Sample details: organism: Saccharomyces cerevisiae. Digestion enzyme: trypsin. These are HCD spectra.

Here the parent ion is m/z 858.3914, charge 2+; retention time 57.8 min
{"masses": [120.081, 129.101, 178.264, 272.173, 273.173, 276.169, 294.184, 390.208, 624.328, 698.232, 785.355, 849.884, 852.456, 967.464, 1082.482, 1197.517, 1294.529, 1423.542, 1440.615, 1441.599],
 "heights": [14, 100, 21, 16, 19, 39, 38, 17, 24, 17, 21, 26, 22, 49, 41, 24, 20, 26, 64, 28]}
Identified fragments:
mz,ion
120.081,immonium F
129.101,y1-18
276.169,b2
294.184,y2
390.208,b3
624.328,y5
849.884,precursor-17(2+)
852.456,y7
967.464,y8
1082.482,y9
1197.517,y10
1294.529,b11
1440.615,y12
Proposed peptide: FKNEDN[+0.9840]DEVSDKFK
Probability: 0.99
Modifications: deamidation on N6 | Formula: C74H110N18O29 | Mass error: -0.2 ppm | Share of listed intensity explained: 76% | Bond coverage: 9 of 13 | Order not fixed by the main ion series: F1-K2, E8-V9, S10-D11, F13-K14